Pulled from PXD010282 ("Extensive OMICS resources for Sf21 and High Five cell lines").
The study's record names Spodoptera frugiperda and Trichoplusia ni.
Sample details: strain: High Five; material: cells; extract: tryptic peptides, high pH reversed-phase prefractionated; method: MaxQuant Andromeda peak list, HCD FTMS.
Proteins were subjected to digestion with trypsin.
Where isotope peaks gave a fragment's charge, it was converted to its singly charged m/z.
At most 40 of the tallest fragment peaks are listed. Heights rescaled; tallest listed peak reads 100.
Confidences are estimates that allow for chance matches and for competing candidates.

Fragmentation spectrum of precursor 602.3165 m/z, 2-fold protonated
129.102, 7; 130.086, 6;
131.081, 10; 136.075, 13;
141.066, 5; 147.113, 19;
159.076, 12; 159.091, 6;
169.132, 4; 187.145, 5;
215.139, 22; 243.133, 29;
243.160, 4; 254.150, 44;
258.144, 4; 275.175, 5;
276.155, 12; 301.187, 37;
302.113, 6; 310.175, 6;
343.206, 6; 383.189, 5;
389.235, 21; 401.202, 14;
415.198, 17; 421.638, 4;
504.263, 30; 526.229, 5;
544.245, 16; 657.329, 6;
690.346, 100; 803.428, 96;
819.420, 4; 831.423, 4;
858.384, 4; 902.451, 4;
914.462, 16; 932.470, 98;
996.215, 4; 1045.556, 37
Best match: GTLEIWDLEK (99%)
Modified residues: none | Precursor mass error: +0.1 ppm | Intensity explained: 83% | Backbone bonds with an ion: 8 of 9 | Measured neutral mass: 1202.618 Da | Residues whose order the peaks leave open: G1-T2
Fragment assignments: 129.102 y1-H2O, 130.086 y1-NH3, 131.081 a2, 141.066 b2-H2O, 147.113 y1, 159.076 b2, 159.091 Imm-W, 187.145 TL-CO internal, 215.139 TL internal, 243.133 LE internal, 254.150 b3-H2O, 258.144 y2-H2O, 276.155 y2, 302.113 WD internal, 383.189 b4-H2O, 389.235 y3, 401.202 b4, 415.198 IWD internal, 504.263 y4, 690.346 y5, 803.428 y6, 914.462 y7-H2O, 932.470 y7, 1045.556 y8